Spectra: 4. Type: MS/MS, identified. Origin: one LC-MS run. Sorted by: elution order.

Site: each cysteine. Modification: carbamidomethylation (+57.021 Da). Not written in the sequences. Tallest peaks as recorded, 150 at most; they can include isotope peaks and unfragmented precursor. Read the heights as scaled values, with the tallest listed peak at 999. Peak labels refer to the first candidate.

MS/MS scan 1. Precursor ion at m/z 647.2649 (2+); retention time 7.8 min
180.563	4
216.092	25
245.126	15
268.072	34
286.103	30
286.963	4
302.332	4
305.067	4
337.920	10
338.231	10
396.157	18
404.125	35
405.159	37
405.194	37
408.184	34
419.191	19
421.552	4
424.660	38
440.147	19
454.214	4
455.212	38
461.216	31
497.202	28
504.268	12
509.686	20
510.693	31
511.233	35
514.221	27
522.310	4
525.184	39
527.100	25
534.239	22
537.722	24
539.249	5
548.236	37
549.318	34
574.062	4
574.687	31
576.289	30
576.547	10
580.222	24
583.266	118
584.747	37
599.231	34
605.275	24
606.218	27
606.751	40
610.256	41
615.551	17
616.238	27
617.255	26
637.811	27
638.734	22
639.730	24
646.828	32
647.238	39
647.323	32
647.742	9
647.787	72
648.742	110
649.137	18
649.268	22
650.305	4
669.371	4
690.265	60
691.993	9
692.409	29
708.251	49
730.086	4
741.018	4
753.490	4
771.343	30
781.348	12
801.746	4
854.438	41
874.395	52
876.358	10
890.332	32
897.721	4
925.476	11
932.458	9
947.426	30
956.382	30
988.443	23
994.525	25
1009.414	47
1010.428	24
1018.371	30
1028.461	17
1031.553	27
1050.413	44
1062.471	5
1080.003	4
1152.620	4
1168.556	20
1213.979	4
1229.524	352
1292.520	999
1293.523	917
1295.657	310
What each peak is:
405.194 y3 +EEK
534.239 y4 +E
605.275 y5 +A
1009.414 y8 +AWM(ox)
1018.371 b8
509.686 b8 2+
1293.523 prec
Hits:
1. HM(ox)AWM(ox)AEEEK	90%

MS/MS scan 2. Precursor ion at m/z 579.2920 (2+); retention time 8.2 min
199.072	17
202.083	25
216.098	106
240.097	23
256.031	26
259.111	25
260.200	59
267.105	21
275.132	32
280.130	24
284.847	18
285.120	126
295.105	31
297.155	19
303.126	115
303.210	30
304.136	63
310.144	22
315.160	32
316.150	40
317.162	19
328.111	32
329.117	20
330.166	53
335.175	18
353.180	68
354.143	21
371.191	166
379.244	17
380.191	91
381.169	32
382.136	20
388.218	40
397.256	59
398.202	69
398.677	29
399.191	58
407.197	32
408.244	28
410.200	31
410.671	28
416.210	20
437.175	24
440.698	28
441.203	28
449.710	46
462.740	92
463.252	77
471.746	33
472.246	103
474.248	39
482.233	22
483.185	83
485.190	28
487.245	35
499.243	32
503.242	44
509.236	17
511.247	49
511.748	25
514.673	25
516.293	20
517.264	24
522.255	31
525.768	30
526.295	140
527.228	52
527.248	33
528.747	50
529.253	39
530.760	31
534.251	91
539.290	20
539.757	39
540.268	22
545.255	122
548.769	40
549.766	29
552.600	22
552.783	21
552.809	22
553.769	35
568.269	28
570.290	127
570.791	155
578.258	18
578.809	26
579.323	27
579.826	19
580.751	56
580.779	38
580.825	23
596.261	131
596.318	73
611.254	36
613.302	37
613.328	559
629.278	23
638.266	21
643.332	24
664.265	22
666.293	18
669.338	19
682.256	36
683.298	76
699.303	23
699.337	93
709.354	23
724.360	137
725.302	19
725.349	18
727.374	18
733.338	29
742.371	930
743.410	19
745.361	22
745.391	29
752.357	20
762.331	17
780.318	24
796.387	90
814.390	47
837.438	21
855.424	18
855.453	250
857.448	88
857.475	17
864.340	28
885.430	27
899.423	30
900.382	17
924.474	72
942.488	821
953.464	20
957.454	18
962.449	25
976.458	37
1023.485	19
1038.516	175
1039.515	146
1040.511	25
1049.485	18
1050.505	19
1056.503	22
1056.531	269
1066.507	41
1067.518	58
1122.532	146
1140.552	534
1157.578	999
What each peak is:
260.200 y2 +LK
397.256 y3 +H
526.295 y4 +E
613.328 y5 +S
742.371 y6 +E
855.453 y7 +L
942.488 y8 +S
471.746 y8 2+
1056.531 y9 +N
216.098 b2 +TN
303.126 b3 +S
416.210 b4 +L
545.255 b5 +E
379.244 y3-H2O
724.360 y6-H2O
725.349 y6-NH3
837.438 y7-H2O
924.474 y8-H2O
462.740 y8-H2O 2+
1038.516 y9-H2O
199.072 b2-NH3
285.120 b3-H2O
398.202 b4-H2O
399.191 b4-NH3
527.248 b5-H2O
440.698 b8-H2O 2+
275.132 a3
388.218 a4
517.264 a5
570.290 prec-H2O 2+
1157.578 prec
202.083 internal-NS
330.166 internal-SLE
354.143 internal-SEH
380.191 internal-EHL
483.185 internal-ESEH
441.203 b8-H2O 2+ M+1
570.791 prec-H2O 2+ M+1
1039.515 y9-H2O M+1
1040.511 y9-H2O M+2
Hits:
1. TNSLESEHLK	99%

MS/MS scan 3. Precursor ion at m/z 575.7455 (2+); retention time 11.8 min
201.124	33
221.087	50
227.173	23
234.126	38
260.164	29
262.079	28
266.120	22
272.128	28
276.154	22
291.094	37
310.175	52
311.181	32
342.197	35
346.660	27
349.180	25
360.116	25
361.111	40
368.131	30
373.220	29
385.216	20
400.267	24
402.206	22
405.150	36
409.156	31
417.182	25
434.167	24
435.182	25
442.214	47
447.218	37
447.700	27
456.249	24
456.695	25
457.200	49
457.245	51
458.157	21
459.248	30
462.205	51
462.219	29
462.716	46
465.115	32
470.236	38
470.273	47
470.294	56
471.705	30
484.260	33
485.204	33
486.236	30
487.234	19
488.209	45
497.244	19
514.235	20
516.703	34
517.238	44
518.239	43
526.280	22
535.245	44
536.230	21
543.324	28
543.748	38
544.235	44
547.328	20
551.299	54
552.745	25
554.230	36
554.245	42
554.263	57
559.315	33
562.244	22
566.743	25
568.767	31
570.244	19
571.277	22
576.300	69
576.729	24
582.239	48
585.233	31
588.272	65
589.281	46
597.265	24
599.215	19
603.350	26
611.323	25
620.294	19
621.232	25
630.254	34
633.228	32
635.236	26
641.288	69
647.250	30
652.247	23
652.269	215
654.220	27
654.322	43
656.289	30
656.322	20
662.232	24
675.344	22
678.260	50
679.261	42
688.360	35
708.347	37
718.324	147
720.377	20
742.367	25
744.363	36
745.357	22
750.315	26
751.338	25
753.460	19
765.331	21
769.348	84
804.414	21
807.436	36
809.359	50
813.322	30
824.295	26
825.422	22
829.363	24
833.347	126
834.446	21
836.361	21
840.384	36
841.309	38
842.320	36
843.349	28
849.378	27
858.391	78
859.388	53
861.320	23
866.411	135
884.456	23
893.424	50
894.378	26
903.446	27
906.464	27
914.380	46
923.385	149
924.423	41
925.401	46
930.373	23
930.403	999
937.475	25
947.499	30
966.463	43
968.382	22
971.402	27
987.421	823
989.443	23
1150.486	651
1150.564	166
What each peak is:
310.175 y2 +YK
457.245 y3 +F
571.277 y4 +N
718.324 y5 +M(ox)
833.347 y6 +D
417.182 y6 2+
930.403 y7 +P
987.421 y8 +G
221.087 b2 +YG
841.309 b7
554.263 y4-NH3
654.322 y5-CH4SO
769.348 y6-CH4SO
456.695 y7-H2O 2+
485.204 y8-H2O 2+
630.254 b6-CH4SO
824.295 b7-NH3
813.322 a7
543.748 prec-CH4SO 2+
566.743 prec-H2O 2+
1150.486 prec
409.156 internal-M(ox)NF
621.232 internal-PDM(ox)NF
Hits:
1. YGPDM(ox)NFYK	99%

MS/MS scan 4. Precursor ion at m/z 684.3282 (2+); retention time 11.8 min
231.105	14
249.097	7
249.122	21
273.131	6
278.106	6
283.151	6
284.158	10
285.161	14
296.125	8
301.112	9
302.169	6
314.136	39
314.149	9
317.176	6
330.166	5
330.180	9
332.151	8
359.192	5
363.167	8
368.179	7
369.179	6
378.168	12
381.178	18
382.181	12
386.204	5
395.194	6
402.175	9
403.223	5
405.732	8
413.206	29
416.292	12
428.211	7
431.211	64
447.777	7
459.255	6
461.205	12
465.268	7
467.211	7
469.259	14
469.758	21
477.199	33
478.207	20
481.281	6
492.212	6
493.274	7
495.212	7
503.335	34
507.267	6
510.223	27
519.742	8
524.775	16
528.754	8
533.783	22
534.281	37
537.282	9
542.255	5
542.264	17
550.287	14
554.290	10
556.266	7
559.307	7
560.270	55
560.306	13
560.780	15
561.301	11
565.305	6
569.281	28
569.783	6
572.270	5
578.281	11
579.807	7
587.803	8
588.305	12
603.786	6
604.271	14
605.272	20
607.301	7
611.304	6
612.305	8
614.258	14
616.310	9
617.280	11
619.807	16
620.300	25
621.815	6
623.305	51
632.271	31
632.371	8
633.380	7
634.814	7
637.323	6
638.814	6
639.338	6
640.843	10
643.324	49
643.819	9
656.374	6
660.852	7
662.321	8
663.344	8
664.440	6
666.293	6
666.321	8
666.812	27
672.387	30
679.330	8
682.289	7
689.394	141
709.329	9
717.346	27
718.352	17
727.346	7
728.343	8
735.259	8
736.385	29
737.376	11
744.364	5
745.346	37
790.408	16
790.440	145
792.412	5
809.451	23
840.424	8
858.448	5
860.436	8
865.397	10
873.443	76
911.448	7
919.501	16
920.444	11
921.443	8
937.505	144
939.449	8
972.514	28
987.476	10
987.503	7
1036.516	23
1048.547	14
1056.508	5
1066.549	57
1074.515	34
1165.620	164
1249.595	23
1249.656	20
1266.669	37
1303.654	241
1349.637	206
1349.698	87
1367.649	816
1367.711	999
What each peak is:
381.178 y3 +SM(ox)K
510.223 y4 +E
623.305 y5 +L
736.385 y6 +L
873.443 y7 +H
1036.516 y8 +Y
569.281 y9 2+ +T
619.807 y10 2+ +T
495.212 b4
632.271 b5 +H
745.346 b6 +L
858.448 b7 +L
987.476 b8 +E
1074.515 b9 +S
363.167 y3-H2O
492.212 y4-H2O
559.307 y5-CH4SO
672.387 y6-CH4SO
809.451 y7-CH4SO
972.514 y8-CH4SO
537.282 y9-CH4SO 2+
560.270 y9-H2O 2+
560.780 y9-NH3 2+
587.803 y10-CH4SO 2+
611.304 y10-NH3 2+
314.136 b3-H2O
477.199 b4-H2O
614.258 b5-H2O
727.346 b6-H2O
840.424 b7-H2O
1056.508 b9-H2O
528.754 b9-H2O 2+
467.211 a4
604.271 a5
1367.649 prec
478.207 b4-H2O M+1
569.783 y9 2+ M+1
588.305 y10-CH4SO 2+ M+1
Hits:
1. ETTYHLLESM(ox)K	90%

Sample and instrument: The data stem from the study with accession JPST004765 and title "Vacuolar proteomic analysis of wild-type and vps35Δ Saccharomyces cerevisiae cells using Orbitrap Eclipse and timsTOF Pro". Sample: Saccharomyces cerevisiae. Experimental condition: strain: BY4741; material: isolated vacuoles; genotype: wild type; time: stationary phase. Peptides were generated by digestion with trypsin.